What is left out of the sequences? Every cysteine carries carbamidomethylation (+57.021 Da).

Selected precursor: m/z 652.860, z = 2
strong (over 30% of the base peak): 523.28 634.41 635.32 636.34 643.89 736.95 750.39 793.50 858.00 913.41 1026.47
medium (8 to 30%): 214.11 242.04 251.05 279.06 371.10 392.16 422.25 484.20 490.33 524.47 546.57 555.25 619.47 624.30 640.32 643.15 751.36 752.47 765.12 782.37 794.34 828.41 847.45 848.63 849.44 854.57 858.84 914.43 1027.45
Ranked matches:
#1 MFLYNLTLQR[+6.0201] (99%)
Modifications: a heavy SILAC label on R10
Intensity explained: 43%
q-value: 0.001
From protein: Splicing factor 3B subunit 3 (SF3B3, Q15393)
Residues: 1-10
Organism: Homo sapiens
Precursor neutral mass: 1303.705 Da
Residues the ladder does not order: M1-F2, L8-R10
Interpreted peaks: 913.41 -> y7 | 750.39 -> y6 | 1026.47 -> y8 | 643.89 -> prec-18(2+) | 636.34 -> y5 | 523.28 -> y4 | 392.16 -> b3 | 782.37 -> b6 | 555.25 -> b4 | 422.25 -> y3 | 279.06 -> b2 | 914.43 -> y7+i | 251.05 -> a2 | 1027.45 -> y8+i | 524.47 -> y4+i | 751.36 -> y6+i

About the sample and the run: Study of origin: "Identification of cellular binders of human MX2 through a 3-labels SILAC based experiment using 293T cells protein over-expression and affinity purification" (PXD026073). Organism: Homo sapiens. Proteins were cut into peptides with trypsin. Instrument of acquisition: LTQ Orbitrap Velos. Fragment m/z values are accurate only to about 0.5.